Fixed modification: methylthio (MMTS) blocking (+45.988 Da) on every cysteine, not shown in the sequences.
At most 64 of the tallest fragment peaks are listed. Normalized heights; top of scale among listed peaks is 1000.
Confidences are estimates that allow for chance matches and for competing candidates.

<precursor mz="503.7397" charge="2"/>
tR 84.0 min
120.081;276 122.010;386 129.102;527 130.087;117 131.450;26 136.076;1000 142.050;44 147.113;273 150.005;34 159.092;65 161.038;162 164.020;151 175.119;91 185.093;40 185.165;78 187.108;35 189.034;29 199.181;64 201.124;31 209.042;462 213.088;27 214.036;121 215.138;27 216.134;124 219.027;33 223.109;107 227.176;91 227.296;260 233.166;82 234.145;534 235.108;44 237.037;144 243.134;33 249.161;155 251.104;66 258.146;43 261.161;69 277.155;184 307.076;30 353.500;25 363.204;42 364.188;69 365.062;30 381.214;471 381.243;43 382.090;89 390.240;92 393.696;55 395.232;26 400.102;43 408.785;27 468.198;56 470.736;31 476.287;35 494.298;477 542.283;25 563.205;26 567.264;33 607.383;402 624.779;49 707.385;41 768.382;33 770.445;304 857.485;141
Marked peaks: 147.113 -> y1, 234.145 -> y2, 381.214 -> y3, 494.298 -> y4, 607.383 -> y5, 770.445 -> y6, 857.485 -> y7, 237.037 -> b2, 400.102 -> b3, 129.102 -> y1-H2O, 130.087 -> y1-NH3, 216.134 -> y2-H2O, 363.204 -> y3-H2O, 364.188 -> y3-NH3, 476.287 -> y4-H2O, 219.027 -> b2-H2O, 382.090 -> b3-H2O, 122.010 -> a1, 209.042 -> a2, 199.181 -> int LL-CO, 223.109 -> int SY-CO, 227.176 -> int LL, 233.166 -> int LF-CO, 235.108 -> int FS, 249.161 -> int YL-CO, 251.104 -> int SY, 261.161 -> int LF, 277.155 -> int YL, 390.240 -> int YLL, 120.081 -> imm. F, 136.076 -> imm. Y
Top hit: CSYLLFSK
Posterior probability: 99%
Modifications: only the fixed ones; Share of listed intensity explained: 79%; Neutral mass: 1005.465 Da

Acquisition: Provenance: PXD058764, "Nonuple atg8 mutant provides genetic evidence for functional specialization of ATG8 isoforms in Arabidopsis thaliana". The analysed material came from Arabidopsis thaliana. Conditions of this sample: strain: Col-0; material: seedlings, 7-day-old; extract: streptavidin pull-down of biotinylated proteins, on-bead trypsin digest. Digest: trypsin. Spectra were recorded on Orbitrap Exploris 480 using HCD fragmentation.